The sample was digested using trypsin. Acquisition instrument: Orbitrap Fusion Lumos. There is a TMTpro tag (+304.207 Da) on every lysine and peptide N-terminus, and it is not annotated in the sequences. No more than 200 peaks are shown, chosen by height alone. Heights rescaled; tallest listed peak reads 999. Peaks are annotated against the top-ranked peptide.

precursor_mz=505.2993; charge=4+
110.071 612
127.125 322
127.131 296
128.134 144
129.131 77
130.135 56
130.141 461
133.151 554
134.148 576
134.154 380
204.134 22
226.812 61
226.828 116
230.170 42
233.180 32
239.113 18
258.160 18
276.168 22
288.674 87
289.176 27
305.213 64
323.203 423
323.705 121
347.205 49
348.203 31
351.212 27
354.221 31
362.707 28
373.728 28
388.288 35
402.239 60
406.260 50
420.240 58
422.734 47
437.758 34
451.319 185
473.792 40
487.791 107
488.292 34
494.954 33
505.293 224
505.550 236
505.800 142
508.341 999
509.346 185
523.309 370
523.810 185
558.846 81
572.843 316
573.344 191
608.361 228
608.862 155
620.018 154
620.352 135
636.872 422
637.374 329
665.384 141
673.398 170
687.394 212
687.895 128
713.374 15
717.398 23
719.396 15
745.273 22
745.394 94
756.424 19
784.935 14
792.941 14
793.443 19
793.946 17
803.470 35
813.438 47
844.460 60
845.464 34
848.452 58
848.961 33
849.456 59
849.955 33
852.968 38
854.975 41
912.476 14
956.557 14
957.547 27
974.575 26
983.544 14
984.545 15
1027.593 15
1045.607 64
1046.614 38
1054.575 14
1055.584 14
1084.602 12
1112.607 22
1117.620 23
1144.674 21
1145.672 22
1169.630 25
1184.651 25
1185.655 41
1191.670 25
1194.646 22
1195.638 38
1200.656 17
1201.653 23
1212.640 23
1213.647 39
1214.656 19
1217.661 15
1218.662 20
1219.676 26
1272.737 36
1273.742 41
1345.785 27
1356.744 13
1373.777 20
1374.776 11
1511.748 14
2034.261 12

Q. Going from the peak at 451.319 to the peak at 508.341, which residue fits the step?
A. The interval measures 57.022 and matches glycine (G), residue mass 57.021.

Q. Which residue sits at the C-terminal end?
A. Lysine (K)

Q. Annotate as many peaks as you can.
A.
451.32 y1 +K
508.34 y2 +G
323.20 y3^2 +H
373.73 y4^2 +T
803.47 y5 +G
402.24 y5^2
437.76 y6^2 +A
420.24 b1 +D
288.67 b2^2 +R
974.58 b5 +WVL
487.79 b5^2
1045.61 b6 +A
523.31 b6^2
1144.67 b7 +V
572.84 b7^2
608.36 b8^2 +A
1272.74 b9 +G
636.87 b9^2
1373.78 b10 +T
687.39 b10^2
745.39 b3-NH3
844.46 b4-NH3
422.73 b4-NH3^2
956.56 b5-H2O
957.55 b5-NH3
1027.59 b6-H2O
1345.79 a10
673.40 prec^3
239.11 int. TH
110.07 imm H
305.21 tag ion
127.13 reporter
127.13 reporter
128.13 reporter
129.13 reporter
130.14 reporter
130.14 reporter
133.15 reporter
134.15 reporter
134.15 reporter
289.18 b2^2 isotope
323.71 y3^2 isotope
488.29 b5^2 isotope
509.35 y2 isotope
523.81 b6^2 isotope
573.34 b7^2 isotope
608.86 b8^2 isotope
637.37 b9^2 isotope
687.90 b10^2 isotope
845.46 b4-NH3 isotope
1046.61 b6 isotope
1145.67 b7 isotope
1273.74 b9 isotope
1374.78 b10 isotope

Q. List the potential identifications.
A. DRWVLAVAGTHGK, high, 99%